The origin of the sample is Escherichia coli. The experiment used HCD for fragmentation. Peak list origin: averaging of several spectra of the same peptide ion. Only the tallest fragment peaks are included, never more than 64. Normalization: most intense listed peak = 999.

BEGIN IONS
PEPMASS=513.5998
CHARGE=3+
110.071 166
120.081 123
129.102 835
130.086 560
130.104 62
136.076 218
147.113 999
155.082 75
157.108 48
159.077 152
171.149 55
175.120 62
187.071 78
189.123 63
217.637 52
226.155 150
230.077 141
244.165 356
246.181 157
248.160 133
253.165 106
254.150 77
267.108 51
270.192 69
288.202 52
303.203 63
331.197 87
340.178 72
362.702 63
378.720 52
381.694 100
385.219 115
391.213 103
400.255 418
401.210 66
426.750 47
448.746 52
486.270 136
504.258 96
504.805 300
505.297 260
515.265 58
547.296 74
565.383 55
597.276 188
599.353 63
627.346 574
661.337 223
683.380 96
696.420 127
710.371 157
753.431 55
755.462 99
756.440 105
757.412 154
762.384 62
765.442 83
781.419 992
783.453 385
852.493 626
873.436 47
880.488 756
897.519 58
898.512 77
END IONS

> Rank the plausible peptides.
  DALKHTYLGYETK - 0.99

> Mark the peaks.
y1 (147.113); y1-H2O (129.102); y1-NH3 (130.086); imm Y (136.076); imm H (110.071); y6 (710.371); a2 (159.077); y2 (248.160); b2 (187.071); b5-H2O (547.296); y1-H2O isotope (130.104); HTYL internal (515.265); y7 (873.436)

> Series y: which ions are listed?
y1, y2, y6 and y7.

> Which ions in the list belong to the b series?
b2.

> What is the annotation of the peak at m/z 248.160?
For m/z 248.160, the assignment is y2: the last 2 residues (TK), charge 1+.